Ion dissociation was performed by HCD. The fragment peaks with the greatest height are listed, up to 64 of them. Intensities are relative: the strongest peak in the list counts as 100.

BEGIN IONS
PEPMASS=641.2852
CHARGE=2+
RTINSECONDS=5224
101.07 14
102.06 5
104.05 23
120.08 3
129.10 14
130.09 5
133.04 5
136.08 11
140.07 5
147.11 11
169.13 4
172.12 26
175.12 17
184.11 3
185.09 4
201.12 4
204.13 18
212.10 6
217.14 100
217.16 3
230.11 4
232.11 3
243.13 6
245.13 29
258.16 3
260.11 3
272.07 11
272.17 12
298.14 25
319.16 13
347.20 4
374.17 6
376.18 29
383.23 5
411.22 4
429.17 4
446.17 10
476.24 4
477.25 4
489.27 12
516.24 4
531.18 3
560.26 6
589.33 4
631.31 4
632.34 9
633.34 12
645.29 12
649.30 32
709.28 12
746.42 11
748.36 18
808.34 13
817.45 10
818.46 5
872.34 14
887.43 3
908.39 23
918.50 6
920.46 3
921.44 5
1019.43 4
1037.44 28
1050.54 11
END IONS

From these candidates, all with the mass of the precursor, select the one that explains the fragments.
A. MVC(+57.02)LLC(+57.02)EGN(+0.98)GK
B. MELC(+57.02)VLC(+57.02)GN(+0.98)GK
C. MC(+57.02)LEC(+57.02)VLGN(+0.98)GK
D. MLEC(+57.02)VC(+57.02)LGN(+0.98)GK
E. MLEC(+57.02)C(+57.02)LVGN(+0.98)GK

Best fit: D

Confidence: almost certain
Marked peaks: {"a(2)": 217.14, "y(6)": 649.30, "b(2)": 245.13, "y(4)": 376.18, "y(9)": 1037.44, "y(8)": 908.39, "imm. M": 104.05, "y(2)": 204.13, "y(7)": 748.36, "y(1)-H2O": 129.10, "y(3)": 319.16, "y(5)": 489.27, "y(1)": 147.11, "internal-C(+57.02)LGN(+0.98)": 446.17, "b(3)": 374.17, "internal-LE": 243.13, "imm. E": 102.06, "imm. C(cam)": 133.04, "y(1)-NH3": 130.09, "y(9)-H2O": 1019.43, "internal-C(+57.02)V": 260.11}